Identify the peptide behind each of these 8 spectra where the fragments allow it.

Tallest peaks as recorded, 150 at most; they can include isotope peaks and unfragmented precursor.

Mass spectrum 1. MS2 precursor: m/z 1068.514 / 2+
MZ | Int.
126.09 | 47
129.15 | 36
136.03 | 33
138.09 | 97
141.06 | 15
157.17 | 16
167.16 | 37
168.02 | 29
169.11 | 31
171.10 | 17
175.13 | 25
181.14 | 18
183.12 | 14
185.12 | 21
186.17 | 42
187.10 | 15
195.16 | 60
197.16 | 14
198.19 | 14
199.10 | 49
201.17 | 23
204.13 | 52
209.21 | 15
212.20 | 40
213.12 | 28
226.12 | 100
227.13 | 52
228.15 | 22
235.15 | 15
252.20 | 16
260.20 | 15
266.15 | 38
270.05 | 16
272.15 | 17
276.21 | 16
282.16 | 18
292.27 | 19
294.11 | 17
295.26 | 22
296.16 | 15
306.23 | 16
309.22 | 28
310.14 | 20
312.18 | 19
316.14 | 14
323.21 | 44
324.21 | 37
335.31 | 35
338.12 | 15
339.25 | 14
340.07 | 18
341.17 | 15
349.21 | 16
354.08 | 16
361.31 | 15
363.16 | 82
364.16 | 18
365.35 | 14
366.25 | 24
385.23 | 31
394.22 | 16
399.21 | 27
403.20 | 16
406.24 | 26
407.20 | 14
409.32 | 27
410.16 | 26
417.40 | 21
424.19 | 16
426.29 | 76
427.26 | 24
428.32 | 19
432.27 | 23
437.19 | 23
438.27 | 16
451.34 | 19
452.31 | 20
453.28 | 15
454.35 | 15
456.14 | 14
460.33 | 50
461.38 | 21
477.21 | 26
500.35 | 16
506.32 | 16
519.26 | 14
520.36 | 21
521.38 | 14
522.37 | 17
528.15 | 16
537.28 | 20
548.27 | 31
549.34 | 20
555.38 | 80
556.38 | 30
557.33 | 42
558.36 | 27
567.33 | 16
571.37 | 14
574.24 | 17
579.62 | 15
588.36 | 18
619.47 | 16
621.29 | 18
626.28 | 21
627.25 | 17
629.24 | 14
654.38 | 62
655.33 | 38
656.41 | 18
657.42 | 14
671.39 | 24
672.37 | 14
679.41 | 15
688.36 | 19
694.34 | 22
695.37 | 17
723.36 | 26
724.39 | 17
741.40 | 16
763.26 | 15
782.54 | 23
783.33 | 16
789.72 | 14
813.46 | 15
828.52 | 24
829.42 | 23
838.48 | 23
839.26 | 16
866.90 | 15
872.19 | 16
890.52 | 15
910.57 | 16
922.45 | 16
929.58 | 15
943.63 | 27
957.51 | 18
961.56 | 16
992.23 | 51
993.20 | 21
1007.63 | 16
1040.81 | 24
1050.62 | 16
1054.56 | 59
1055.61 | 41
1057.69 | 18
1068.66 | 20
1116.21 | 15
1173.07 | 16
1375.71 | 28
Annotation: no assignments
Rank 1: unidentified

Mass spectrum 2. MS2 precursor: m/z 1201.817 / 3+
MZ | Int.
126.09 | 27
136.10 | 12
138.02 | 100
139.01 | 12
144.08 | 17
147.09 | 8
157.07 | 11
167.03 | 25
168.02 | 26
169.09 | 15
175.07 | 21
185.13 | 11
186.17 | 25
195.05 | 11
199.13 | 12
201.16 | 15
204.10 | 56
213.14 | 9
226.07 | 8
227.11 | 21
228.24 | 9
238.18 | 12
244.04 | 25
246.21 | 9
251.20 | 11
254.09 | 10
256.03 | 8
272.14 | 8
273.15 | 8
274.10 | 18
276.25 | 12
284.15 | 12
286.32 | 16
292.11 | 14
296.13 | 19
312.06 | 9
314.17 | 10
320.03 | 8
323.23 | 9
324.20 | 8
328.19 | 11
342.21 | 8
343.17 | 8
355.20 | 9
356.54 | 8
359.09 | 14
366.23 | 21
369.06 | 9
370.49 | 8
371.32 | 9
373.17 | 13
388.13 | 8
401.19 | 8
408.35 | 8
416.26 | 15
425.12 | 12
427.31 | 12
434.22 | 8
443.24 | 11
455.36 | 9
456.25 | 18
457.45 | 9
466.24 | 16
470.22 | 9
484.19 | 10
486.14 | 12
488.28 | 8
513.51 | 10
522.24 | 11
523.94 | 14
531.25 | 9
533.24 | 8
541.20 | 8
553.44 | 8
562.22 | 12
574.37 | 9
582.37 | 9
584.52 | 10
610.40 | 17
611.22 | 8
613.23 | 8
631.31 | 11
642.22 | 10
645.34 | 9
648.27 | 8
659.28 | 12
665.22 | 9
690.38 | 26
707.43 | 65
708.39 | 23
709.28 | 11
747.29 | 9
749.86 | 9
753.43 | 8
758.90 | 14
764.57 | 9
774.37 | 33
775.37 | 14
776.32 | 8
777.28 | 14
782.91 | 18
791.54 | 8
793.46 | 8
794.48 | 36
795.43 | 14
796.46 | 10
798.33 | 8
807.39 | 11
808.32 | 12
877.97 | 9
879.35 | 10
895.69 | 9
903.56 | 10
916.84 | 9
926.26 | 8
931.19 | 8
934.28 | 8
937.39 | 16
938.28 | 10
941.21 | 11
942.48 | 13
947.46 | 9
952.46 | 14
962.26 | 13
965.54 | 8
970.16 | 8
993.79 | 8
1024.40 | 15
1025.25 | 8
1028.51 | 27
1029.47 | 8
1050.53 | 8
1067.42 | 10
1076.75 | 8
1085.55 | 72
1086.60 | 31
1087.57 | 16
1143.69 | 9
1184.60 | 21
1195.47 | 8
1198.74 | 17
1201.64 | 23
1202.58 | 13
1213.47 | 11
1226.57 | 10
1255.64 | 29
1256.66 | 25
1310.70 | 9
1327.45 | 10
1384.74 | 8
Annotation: 136.10 is immonium Y | 175.07 is y1 | 226.07 is b2-H2O | 244.04 is b2 | 359.09 is b3 | 466.24 is y3 | 522.24 is b4 | 553.44 is y4 | 610.40 is y5 | 611.22 is y5 13C | 659.28 is b5 | 707.43 is y6 | 708.39 is y6 13C | 774.37 is b6 | 775.37 is b6 13C | 794.48 is y7 | 795.43 is y7 13C | 937.39 is b7 | 938.28 is b7 13C | 1024.40 is b8 | 1025.25 is b8 13C | 1028.51 is y9 | 1029.47 is y9 13C | 1085.55 is y10 | 1086.60 is y10 13C | 1198.74 is y11 | 1255.64 is y12 | 1256.66 is y12 13C | 1327.45 is b11 | 1384.74 is y13
Rank 1: NEDYHDYSSTDVS[Phospho]PEESPSEGLGSFSPGSYQR (confidence 0.40); NEDYHDYSSTDVSPEES[Phospho]PSEGLGSFSPGSYQR (confidence 0.40); NEDYHDYSSTDVSPEESPS[Phospho]EGLGSFSPGSYQR (confidence 0.15)
Taxon: Mus musculus

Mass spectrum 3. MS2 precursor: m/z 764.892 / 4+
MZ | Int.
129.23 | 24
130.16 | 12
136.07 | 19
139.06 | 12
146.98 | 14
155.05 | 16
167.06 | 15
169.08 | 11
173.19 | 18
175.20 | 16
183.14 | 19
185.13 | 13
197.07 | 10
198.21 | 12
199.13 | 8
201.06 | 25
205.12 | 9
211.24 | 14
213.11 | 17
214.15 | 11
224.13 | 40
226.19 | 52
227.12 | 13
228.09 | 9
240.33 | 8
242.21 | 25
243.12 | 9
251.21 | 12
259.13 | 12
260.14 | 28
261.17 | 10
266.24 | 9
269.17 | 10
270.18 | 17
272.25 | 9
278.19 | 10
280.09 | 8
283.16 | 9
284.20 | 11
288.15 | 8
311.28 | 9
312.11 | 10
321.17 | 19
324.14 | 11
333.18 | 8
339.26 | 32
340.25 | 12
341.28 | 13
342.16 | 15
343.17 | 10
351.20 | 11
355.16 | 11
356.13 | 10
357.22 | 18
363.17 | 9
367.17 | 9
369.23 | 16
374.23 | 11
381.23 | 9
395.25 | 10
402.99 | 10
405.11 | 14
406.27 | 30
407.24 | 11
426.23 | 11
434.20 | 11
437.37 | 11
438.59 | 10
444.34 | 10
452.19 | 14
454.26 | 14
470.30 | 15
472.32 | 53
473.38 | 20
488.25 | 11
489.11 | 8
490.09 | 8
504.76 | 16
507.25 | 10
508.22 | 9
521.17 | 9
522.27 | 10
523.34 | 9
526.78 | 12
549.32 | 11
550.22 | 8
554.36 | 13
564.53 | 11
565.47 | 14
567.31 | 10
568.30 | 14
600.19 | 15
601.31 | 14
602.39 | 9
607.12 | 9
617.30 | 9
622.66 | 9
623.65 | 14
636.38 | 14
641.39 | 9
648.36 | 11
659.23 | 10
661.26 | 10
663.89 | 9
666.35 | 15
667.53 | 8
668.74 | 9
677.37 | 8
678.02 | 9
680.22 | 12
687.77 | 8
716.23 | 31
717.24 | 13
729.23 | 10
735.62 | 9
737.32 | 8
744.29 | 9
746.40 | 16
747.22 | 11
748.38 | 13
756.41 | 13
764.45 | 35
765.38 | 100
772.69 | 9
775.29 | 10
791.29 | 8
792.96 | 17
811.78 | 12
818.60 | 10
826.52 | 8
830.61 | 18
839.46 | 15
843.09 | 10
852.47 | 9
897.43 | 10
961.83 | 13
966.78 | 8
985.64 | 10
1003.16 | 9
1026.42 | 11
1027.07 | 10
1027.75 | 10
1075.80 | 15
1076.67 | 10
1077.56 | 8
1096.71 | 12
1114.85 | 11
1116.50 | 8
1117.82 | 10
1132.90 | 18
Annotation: no assignments
Rank 1: unassigned

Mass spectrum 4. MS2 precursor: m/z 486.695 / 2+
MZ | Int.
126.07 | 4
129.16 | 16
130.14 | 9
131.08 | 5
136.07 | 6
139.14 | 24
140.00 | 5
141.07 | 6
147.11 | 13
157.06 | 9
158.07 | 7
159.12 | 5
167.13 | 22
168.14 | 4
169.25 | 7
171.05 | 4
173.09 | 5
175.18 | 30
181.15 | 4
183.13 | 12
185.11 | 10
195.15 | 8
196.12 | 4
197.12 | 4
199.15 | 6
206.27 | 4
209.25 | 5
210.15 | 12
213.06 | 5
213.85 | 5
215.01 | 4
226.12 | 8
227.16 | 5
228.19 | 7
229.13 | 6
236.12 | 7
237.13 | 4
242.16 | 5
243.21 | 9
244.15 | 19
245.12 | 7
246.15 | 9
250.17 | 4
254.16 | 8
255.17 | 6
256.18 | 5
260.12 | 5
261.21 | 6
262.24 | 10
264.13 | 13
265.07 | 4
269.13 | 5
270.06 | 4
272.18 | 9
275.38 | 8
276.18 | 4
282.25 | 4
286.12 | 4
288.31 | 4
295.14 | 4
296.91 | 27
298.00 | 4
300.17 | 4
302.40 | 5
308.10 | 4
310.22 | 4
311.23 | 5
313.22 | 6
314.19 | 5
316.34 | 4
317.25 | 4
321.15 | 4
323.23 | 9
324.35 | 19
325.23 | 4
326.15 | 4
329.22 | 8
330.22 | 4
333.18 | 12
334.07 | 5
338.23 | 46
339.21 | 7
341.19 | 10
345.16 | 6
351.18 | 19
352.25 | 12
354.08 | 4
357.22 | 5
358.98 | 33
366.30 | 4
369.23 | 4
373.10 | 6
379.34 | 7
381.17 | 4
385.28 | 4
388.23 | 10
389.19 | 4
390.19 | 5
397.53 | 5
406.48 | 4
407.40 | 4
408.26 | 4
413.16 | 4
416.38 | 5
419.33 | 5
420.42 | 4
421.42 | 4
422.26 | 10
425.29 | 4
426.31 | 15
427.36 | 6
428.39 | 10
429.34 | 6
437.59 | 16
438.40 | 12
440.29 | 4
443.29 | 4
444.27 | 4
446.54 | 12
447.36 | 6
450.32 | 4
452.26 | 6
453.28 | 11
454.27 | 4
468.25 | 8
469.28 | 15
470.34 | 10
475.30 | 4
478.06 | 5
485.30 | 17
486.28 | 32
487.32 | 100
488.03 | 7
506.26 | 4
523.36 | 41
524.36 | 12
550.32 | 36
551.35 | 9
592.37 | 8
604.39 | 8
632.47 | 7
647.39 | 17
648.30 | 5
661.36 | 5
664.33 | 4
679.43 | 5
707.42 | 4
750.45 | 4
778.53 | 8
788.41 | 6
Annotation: 136.07 is immonium Y | 141.07 is b2-H2O | 175.18 is y1 | 228.19 is b3-H3PO4 | 308.10 is b3-H2O | 321.15 is y2-NH3 | 324.35 is y5^2+ | 338.23 is y2 | 358.98 is y6-H3PO4^2+ | 422.26 is b5-H3PO4 | 437.59 is p-H3PO4^2+ | 453.28 is y3 | 454.27 is y3 13C | 550.32 is y4 | 551.35 is y4 13C | 647.39 is y5 | 648.30 is y5 13C
Rank 1: GTS[Phospho]PPDYR (confidence 0.95)
Modifications: phosphorylation on S3 | Bonds covered: 5 of 7 | Taxon: Mus musculus

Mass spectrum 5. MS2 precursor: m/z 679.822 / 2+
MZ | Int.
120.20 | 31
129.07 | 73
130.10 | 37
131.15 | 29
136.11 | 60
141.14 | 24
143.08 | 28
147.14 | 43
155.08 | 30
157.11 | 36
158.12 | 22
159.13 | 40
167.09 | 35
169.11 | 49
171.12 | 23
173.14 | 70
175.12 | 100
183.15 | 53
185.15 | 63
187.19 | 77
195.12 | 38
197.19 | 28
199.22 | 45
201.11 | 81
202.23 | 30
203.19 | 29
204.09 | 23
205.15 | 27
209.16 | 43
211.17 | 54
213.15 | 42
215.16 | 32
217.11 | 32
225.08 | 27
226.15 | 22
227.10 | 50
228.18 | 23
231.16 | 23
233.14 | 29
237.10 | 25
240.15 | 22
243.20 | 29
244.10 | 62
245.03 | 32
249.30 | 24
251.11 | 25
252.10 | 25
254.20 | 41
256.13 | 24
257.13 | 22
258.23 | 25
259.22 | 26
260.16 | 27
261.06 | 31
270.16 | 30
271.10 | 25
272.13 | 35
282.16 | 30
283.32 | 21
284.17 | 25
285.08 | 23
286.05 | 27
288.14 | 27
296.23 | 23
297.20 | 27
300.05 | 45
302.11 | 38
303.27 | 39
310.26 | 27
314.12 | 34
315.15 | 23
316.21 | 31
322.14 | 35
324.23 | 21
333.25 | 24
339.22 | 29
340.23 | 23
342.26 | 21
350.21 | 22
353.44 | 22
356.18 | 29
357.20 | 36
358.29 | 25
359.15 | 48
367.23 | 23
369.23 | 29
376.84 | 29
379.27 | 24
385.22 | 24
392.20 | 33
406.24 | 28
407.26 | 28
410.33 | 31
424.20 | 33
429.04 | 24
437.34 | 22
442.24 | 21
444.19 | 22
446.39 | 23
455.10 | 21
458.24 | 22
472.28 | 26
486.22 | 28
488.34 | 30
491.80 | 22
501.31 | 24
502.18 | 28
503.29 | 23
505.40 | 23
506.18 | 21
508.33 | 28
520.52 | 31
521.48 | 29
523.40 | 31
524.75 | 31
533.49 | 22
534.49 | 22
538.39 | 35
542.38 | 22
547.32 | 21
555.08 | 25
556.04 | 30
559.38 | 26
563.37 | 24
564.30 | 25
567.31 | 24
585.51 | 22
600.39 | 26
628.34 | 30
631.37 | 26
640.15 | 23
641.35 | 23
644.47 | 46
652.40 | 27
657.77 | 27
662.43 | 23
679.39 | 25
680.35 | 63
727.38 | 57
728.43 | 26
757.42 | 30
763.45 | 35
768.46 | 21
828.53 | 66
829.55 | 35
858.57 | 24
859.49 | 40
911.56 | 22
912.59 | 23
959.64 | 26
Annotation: 157.11 is y1-H2O | 173.14 is a2 | 175.12 is y1 | 201.11 is b2 | 270.16 is y2-H2O | 284.17 is b3-H2O | 288.14 is y2 | 302.11 is b3 | 359.15 is y3 | 472.28 is y4 | 559.38 is y5 | 628.34 is y6-H3PO4 | 644.47 is y11^2+ | 727.38 is y7-H3PO4 | 728.43 is y7-H3PO4 13C | 828.53 is y8-H3PO4 | 829.55 is y8-H3PO4 13C
Rank 1: AETMTVS[Phospho]SLAIR (confidence 0.80); AETMT[Phospho]VSSLAIR (confidence 0.15)
Taxon: Mus musculus

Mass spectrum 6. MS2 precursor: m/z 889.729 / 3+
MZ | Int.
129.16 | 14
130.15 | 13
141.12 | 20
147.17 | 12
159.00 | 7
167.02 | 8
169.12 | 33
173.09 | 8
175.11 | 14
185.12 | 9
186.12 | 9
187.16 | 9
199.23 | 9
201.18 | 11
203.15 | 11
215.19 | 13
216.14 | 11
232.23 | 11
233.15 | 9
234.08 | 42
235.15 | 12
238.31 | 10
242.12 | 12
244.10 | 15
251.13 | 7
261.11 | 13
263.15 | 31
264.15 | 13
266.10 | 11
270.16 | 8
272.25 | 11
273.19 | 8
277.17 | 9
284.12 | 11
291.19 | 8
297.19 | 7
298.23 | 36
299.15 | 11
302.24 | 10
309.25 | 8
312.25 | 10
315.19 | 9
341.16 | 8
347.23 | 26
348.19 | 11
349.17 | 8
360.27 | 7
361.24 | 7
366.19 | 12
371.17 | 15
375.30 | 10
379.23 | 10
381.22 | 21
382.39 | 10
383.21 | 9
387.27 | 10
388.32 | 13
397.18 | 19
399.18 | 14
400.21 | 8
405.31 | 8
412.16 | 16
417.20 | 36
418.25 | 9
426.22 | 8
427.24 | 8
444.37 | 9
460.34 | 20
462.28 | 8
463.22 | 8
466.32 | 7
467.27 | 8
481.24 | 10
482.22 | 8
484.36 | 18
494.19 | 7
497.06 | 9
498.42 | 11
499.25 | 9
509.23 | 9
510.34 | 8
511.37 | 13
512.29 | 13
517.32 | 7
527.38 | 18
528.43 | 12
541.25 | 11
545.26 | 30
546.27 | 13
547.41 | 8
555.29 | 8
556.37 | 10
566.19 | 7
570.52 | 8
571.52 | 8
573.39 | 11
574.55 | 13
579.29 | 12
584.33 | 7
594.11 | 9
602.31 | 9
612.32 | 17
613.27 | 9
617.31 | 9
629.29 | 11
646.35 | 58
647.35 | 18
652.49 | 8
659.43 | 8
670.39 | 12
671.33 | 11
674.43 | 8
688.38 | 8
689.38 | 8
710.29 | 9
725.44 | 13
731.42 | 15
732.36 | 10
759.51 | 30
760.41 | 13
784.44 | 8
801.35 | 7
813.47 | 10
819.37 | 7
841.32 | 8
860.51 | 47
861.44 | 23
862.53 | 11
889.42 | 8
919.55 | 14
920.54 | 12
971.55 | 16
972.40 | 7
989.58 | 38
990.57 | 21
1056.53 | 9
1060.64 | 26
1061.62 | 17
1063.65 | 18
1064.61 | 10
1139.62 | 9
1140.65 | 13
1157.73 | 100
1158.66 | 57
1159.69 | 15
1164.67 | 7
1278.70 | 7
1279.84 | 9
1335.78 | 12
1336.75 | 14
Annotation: 175.11 is y1 or a2 | 185.12 is b2-H2O | 203.15 is b2 | 215.19 is y2-NH3 | 232.23 is y2 | 242.12 is b3-H2O | 360.27 is y3 | 371.17 is b4-NH3 | 417.20 is y4 | 418.25 is y4 13C | 545.26 is y5 | 546.27 is y5 13C | 617.31 is b6 | 646.35 is y6 | 647.35 is y6 13C | 688.38 is b7 | 759.51 is y7 | 760.41 is y7 13C | 801.35 is b8-H2O | 819.37 is b8 | 860.51 is y8 | 861.44 is y8 13C | 971.55 is y9-H2O | 972.40 is y9-H2O 13C | 989.58 is y9 | 1056.53 is b11-H3PO4 | 1060.64 is y10 | 1061.62 is y10 13C | 1139.62 is y11-H2O | 1140.65 is y22^2+ or y11-NH3 | 1157.73 is y11 | 1158.66 is y11 13C
Rank 1: DSGQQTAMS[Phospho]PAAGDLPAETLTQGQGR (confidence 0.95)
Modifications: phosphorylation on S9 | Bonds covered: 14 of 25 | Taxon: Mus musculus

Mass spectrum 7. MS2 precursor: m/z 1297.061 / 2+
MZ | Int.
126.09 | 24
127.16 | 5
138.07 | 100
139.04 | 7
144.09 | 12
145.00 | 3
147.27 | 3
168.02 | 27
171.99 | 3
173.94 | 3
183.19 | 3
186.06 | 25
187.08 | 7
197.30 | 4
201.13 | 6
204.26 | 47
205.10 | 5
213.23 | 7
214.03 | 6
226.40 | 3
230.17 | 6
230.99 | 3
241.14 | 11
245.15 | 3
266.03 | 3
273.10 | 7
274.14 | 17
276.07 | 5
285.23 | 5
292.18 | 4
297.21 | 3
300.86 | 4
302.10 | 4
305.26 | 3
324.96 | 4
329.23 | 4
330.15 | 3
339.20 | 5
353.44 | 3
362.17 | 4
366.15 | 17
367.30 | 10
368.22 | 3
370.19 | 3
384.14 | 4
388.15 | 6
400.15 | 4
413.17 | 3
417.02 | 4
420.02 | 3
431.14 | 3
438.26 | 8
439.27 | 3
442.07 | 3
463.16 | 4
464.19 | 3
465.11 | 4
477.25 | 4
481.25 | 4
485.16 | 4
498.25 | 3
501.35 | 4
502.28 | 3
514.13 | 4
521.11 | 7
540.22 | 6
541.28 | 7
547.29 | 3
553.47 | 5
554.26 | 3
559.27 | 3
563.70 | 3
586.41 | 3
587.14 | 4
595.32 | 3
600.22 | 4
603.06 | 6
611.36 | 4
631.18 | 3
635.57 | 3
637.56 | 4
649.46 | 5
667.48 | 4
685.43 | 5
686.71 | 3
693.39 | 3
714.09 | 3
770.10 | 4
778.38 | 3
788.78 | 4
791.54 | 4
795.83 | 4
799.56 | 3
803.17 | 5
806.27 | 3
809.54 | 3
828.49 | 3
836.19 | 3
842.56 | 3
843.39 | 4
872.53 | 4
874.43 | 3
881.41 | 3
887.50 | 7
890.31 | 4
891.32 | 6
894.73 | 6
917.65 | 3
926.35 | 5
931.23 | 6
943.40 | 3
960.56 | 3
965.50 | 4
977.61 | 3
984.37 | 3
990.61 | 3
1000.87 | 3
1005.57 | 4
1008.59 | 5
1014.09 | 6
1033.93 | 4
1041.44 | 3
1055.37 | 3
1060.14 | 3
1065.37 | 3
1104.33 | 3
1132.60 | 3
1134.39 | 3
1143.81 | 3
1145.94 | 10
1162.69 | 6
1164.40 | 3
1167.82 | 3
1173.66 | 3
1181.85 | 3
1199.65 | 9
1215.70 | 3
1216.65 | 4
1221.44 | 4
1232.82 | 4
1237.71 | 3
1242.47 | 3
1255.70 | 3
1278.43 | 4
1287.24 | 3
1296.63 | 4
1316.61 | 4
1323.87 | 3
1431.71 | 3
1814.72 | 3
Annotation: no assignments
Rank 1: not identified

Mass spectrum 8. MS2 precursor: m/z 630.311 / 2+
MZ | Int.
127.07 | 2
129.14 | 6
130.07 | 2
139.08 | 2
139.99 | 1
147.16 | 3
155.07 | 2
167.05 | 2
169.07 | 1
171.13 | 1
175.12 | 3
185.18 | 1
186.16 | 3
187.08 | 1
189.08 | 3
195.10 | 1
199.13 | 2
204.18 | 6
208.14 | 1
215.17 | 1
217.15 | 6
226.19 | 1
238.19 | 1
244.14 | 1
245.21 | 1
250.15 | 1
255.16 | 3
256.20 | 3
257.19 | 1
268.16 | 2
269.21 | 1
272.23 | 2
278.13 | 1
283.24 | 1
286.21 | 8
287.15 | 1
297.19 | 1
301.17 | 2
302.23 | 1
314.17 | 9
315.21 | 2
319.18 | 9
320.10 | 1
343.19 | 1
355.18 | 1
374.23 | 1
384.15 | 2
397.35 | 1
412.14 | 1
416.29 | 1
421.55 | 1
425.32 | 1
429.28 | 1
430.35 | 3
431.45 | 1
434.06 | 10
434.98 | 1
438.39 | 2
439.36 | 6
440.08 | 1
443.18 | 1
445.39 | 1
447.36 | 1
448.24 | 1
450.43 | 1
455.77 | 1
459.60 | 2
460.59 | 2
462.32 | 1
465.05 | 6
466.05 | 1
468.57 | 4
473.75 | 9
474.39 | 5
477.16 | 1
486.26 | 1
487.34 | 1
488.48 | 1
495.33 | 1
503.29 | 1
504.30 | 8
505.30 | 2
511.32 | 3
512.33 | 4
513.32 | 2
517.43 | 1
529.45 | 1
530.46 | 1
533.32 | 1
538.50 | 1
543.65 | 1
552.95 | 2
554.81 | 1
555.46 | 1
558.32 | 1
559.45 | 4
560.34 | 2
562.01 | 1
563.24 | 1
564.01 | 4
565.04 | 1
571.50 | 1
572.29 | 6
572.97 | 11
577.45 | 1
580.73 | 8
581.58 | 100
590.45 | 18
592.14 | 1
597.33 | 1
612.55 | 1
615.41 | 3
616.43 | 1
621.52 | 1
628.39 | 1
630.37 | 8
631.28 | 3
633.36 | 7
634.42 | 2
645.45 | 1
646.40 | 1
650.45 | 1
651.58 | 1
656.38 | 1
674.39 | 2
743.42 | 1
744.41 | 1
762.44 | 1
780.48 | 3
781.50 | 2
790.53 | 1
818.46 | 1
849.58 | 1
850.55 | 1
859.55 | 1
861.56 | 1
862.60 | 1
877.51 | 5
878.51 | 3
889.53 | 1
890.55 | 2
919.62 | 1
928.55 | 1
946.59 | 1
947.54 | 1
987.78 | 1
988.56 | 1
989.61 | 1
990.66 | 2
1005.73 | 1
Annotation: 129.14 is a2 | 139.08 is b2-H2O | 175.12 is y1 | 319.18 is y3 | 439.36 is y7^2+ | 581.58 is p-H3PO4^2+ | 615.41 is y5-H2O | 616.43 is y5-H2O 13C | 633.36 is y5 | 634.42 is y5 13C | 780.48 is y6 | 781.50 is y6 13C | 877.51 is y7 | 878.51 is y7 13C
Rank 1: GVIIPFFS[Phospho]SGR (confidence 0.85); GVIIPFFSS[Phospho]GR (confidence 0.15)
Modifications: phosphorylation on S8 | Bonds covered: 5 of 10

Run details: Organism: Mus musculus. MS/MS acquired on Orbitrap Fusion Lumos. Fragments were measured at unit resolution, so match them within 0.5 m/z.